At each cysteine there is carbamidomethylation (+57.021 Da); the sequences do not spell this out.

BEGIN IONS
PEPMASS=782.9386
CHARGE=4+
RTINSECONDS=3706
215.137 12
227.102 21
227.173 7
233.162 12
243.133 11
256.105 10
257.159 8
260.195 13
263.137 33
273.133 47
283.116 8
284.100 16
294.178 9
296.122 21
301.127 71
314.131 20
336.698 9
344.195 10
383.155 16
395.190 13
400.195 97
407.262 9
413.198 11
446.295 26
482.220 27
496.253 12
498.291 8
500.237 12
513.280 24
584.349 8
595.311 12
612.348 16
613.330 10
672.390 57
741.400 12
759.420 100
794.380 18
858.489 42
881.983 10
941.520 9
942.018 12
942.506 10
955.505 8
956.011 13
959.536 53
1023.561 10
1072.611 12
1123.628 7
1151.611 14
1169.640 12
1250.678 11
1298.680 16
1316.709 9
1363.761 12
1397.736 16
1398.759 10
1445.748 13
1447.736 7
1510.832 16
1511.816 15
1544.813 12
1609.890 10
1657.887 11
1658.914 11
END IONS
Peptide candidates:
1. NWVLVEKARVYYIAGFFLTVSPESVLK - high
Chemical formula: C151H230N34O38
Precursor mass error: +4.6 ppm
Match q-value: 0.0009
Measured neutral mass: 3127.725 Da
Peak labels:
260.195: y2
446.295: y4
672.390: y6
336.698: y6++
759.420: y7
858.489: y8
959.536: y9
1072.611: y10
301.127: b2
400.195: b3
513.280: b4
612.348: b5
881.983: b15++
215.137: y4-NH3++
941.520: y9-H2O
942.506: y9-NH3
1250.678: y22-NH3++
283.116: b2-H2O
284.100: b2-NH3
496.253: b4-NH3
273.133: a2
584.349: a5
227.102: int PE
263.137: int VY
296.122: int SPE-H2O
314.131: int SPE
413.198: int VSPE

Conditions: Experimental condition: genotype: wild type. Protease for the digest: trypsin. Fragmentation type: HCD.